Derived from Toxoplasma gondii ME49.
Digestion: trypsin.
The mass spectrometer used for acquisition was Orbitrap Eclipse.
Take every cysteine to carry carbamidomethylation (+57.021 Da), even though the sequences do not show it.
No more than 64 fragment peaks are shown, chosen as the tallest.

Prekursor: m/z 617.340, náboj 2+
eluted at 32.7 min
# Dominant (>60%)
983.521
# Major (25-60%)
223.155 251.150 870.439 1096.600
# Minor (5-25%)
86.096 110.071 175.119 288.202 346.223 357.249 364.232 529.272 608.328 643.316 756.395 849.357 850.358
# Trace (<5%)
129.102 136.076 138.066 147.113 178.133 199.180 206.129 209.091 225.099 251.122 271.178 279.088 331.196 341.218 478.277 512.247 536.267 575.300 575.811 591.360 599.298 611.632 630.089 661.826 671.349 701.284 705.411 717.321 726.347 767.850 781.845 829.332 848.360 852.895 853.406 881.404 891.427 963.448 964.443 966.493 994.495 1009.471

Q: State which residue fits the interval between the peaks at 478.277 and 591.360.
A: The spacing of 113.083 matches leucine or isoleucine (L/I), whose residue mass is 113.084.

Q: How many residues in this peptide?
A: Its length is 10 residues.

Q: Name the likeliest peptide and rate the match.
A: HLININPQER, very strong, 99%

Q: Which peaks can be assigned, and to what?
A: {"imm L/I": 86.096, "imm H": 110.071, "y1": 175.119, "a2": 223.155, "b2": 251.150, "int(LIN)": 341.218, "b3-H2O": 346.223, "b3": 364.232, "b4": 478.277, "y4-NH3": 512.247, "y4": 529.272, "b5": 591.360, "p-H2O^2+": 608.328, "y5": 643.316, "b6": 705.411, "y6": 756.395, "y7-NH3": 853.406, "y7": 870.439, "y8-NH3": 966.493, "y8": 983.521, "y9": 1096.600}

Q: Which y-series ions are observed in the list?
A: y1, y4, y5, y6, y7, y8 and y9.

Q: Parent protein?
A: Calcium-dependent protein kinase 1 (CDPK2A, S8F5F3), residues 509 to 518.

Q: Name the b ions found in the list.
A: b2, b3, b4, b5 and b6.